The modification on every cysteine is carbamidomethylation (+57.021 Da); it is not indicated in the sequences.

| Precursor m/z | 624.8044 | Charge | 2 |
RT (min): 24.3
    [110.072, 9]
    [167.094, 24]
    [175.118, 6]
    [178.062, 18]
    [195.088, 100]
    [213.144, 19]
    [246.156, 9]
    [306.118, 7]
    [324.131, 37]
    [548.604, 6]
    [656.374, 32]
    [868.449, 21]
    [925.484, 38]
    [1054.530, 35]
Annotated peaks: 175.118 -> y1 +R | 246.156 -> y2 +A | 656.374 -> y6 | 868.449 -> y8 +PD | 925.484 -> y9 +G | 1054.530 -> y10 +E | 195.088 -> b2 +GH | 324.131 -> b3 +E | 306.118 -> b3-H2O | 167.094 -> a2 | 110.072 -> Imm-H
Interpretation: GHEGPDAPLEAR, probability 99%
Modifications: none | Calculated monoisotopic mass: 1247.5895 Da | Precursor error: +3.8 ppm | Intensity explained: 88% | Bonds covered: 6 of 11 | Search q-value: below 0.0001 | Observed mass: 1247.594 Da | Stretches of unproven order: G1-H2, P5-D6, A7-E10

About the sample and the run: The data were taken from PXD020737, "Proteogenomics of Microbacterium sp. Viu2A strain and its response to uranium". Sample origin: Microbacterium sp. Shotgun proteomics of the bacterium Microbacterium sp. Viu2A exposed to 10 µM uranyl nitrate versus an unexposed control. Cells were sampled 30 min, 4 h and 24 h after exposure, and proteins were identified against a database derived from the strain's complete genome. Sample details: strain: Viu2A. Proteolysis was carried out with trypsin. Which instrument? Q Exactive HF.